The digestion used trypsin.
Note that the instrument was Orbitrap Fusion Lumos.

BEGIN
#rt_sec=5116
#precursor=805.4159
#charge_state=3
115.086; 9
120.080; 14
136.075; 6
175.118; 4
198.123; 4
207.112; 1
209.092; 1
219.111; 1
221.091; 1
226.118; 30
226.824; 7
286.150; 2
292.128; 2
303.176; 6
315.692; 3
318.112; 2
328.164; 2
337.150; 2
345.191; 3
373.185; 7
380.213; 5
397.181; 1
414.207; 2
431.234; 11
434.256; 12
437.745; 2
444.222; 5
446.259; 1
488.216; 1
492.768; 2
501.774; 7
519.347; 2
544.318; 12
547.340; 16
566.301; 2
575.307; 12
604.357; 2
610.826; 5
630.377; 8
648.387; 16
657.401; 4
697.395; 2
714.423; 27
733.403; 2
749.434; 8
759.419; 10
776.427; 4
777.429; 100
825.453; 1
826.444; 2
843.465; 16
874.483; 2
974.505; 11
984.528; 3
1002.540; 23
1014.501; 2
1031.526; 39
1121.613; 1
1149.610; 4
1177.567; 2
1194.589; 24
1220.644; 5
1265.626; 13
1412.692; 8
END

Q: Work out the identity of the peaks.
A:
- y1, 175.118
- y2, 303.176
- y3, 431.234
- y4, 544.318
- y5, 657.401
- y6, 714.423
- y7, 843.465
- y8, 974.505
- y9, 1031.526
- y10, 1194.589
- y11, 1265.626
- y12, 1412.692
- b1, 434.256
- b2, 547.340
- b3, 648.387
- b4, 777.429
- b5, 874.483
- b6, 1002.540
- b7, 1149.610
- b8, 1220.644
- y2-NH3, 286.150
- y3-NH3, 414.207
- y6-NH3, 697.395
- y7-H2O, 825.453
- y7-NH3, 826.444
- y9-NH3, 1014.501
- y10-NH3, 1177.567
- b3-H2O, 630.377
- b4-H2O, 759.419
- b6-H2O, 984.528
- a2, 519.347
- a4, 749.434
- a7, 1121.613
- int(PQ-CO), 198.123
- int(FA), 219.111
- int(YG), 221.091
- int(PQ), 226.118
- int(AYG), 292.128
- int(GME), 318.112
- int(PQF), 373.185
- int(PQFA), 444.222
- imm. F, 120.080
- imm. Y, 136.075

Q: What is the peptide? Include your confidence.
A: (+304.21)-EITEPQFAYGMEGLLQQR
Match confidence: near certain

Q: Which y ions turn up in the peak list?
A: y1, y2, y3, y4, y5, y6, y7, y8, y9, y10, y11 and y12.

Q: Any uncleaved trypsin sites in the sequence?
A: No.

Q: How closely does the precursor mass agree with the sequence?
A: Since the calculated m/z is 805.4164, the error works out to -0.6 ppm.